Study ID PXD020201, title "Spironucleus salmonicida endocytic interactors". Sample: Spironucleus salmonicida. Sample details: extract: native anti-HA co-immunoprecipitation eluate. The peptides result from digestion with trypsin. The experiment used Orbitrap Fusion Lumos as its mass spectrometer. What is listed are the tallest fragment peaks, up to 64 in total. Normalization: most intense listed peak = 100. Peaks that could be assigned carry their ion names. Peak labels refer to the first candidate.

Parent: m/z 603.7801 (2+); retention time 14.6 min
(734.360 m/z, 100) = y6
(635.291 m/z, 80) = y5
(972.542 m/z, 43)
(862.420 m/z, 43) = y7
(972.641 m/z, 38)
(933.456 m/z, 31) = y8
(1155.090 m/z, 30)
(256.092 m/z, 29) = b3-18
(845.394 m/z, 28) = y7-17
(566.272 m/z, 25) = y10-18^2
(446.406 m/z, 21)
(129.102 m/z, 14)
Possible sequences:
1. GTDAQVNSQMR (0.90)
Monoisotopic mass: 1205.5459 Da | Precursor error: -0.2 ppm | Backbone bonds with an ion: 4 of 10 | Protein match: Uncharacterized protein (SS50377_16001, V6LI05) | Residues: 796-806 | Protein's organism: Spironucleus salmonicida | Order not shown by the fragments: G1-D3, N7-R11